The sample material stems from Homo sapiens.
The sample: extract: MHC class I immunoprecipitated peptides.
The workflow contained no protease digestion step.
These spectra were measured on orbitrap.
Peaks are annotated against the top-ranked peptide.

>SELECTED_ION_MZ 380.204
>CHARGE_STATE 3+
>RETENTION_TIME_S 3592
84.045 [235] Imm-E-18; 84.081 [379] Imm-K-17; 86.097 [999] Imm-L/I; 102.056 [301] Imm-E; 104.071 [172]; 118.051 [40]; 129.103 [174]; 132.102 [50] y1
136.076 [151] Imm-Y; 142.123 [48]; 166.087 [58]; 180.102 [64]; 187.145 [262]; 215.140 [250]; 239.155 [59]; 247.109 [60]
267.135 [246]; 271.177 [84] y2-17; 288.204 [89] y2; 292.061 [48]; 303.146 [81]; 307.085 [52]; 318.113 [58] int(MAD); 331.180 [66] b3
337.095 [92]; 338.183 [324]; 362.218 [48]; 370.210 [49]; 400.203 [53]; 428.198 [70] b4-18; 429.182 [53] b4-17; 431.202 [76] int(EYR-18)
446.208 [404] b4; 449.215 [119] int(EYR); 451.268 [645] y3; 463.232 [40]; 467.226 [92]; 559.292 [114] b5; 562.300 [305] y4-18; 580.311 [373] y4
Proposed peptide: KMADIEYRL, confident
Chemical formula: C50H83N13O15S
Monoisotopic mass: 1137.5852 Da
Cleavages seen: 6 of 8
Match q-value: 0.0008
Protein: Replication factor C subunit 5 (RFC5, P40937)
Taxon: Homo sapiens
Measured neutral mass: 1137.590 Da